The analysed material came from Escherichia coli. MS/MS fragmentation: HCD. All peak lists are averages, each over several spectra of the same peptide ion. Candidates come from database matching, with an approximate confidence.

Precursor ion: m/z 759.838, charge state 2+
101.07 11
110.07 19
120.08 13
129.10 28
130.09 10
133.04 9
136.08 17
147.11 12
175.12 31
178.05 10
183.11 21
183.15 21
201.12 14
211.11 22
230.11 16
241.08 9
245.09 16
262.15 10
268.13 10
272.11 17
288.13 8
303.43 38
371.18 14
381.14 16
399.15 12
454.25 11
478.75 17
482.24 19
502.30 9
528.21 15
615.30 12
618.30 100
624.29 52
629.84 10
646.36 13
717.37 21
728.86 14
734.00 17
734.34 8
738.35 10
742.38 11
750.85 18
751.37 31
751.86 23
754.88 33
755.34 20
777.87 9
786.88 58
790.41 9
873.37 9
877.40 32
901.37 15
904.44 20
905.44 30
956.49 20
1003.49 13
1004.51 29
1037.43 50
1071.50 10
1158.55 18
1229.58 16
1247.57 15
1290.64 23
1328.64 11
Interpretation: C(pyrocam)KPIC(cam)C(cam)VPVC(cam)SR
Confidence: 0.99
Close rivals: none in contention
Mods: cyclised carbamidomethylation on C1, carbamidomethylation on C5, carbamidomethylation on C6 and carbamidomethylation on C10
Calculated monoisotopic mass: 1517.6611 Da
Intensity explained: 32%
Cleavages seen: 7 of 11
Stretches of unproven order: C1-K2, P3-I4, P8-C10
Matched peaks:
y1 +R 175.12
y2 +S 262.15
y5 +PVC(cam) 618.30
y6 +V 717.37
y7 +C(cam) 877.40
y8 +C(cam) 1037.43
y10 +PI 1247.57
y10²⁺ 624.29
b2 +C(pyrocam)K 272.11
b4 +PI 482.24
b7 +C(cam)C(cam)V 901.37
a4 454.25
a7 873.37
internal PIC(cam) 371.18
immonium C(cam) 133.04